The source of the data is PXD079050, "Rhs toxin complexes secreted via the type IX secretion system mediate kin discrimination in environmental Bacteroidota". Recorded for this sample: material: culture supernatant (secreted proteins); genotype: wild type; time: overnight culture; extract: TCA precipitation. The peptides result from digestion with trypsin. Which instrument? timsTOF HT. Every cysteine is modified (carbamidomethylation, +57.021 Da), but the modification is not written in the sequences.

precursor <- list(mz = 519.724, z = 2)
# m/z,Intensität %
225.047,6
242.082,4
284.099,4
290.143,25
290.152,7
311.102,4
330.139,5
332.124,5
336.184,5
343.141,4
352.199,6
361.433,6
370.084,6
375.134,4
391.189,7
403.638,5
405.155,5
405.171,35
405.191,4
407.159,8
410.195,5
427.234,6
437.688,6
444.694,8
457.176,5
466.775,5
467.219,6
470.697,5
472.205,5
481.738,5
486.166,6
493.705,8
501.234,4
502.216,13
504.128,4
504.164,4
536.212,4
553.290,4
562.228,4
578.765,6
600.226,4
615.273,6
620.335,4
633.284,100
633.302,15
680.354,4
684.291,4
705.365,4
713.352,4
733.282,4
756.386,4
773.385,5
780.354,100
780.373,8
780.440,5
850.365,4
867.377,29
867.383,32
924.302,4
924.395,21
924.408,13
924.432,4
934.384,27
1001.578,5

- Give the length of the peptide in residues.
  Peptide length = 9 residues.

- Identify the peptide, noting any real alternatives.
  NGSFDIDDR
Confidence: 90%

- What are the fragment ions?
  {"780.354": "y6+", "633.284": "y5+", "405.171": "y3+", "867.383": "y7+", "290.143": "y2+", "924.408": "y8+", "407.159": "int GSFD", "615.273": "y5-H2O+", "242.082": "b3-NH3+", "504.164": "b5-NH3+", "850.365": "y7-NH3+", "501.234": "y4-NH3+"}

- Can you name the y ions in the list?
  y2, y3, y5, y6, y7 and y8.